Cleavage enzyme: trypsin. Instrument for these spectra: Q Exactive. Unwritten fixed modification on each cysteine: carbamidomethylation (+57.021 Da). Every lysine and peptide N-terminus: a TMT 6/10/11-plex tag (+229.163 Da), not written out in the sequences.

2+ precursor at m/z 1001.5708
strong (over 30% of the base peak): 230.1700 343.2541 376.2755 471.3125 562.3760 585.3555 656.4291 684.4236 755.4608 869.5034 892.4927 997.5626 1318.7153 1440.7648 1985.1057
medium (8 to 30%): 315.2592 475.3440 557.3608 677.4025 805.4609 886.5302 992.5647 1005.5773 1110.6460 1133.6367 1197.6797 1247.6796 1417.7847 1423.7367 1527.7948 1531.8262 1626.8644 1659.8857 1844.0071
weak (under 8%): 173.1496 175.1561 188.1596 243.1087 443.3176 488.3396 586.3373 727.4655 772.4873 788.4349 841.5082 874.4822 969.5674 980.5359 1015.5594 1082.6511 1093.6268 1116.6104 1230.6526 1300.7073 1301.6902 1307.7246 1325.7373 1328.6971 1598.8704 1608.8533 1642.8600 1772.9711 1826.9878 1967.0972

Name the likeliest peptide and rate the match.
LQNVANQLSQDSVK [99%]

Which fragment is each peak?
whole tag 230.1700, int QN 243.1087, a1+ 315.2592, b1+ 343.2541, y1+ 376.2755, a2+ 443.3176, b2+ 471.3125, y2+ 475.3440, a3+ 557.3608, y3+ 562.3760, b3+ 585.3555, a4+ 656.4291, y4+ 677.4025, b4+ 684.4236, a5+ 727.4655, b5+ 755.4608, y5-NH3+ 788.4349, y5+ 805.4609, a6+ 841.5082, b6+ 869.5034, y6-H2O+ 874.4822, y6+ 892.4927, a7+ 969.5674, b7-NH3+ 980.5359, parent-H2O++ 992.5647, b7+ 997.5626, y7+ 1005.5773, a8+ 1082.6511, b8-NH3+ 1093.6268, b8+ 1110.6460, y8-NH3+ 1116.6104, y8+ 1133.6367, b9+ 1197.6797, y9-NH3+ 1230.6526, y9+ 1247.6796, y10-H2O+ 1300.7073, y10-NH3+ 1301.6902, b10-H2O+ 1307.7246, y10+ 1318.7153, b10+ 1325.7373, y11+ 1417.7847, b11-NH3+ 1423.7367, b11+ 1440.7648, b12+ 1527.7948, y12+ 1531.8262, a13+ 1598.8704, b13-H2O+ 1608.8533, b13+ 1626.8644, y13-NH3+ 1642.8600, y13+ 1659.8857

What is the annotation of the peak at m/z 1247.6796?
Peak m/z 1247.6796 -> y9+: the last 9 residues (NQLSQDSVK), charge 1+.

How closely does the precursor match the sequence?
Calculation gives m/z 1001.5703, hence an error of +0.5 ppm.

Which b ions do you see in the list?
b1, b2, b3, b4, b5, b6, b7, b8, b9, b10, b11, b12 and b13.

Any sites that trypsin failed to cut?
Zero missed sites.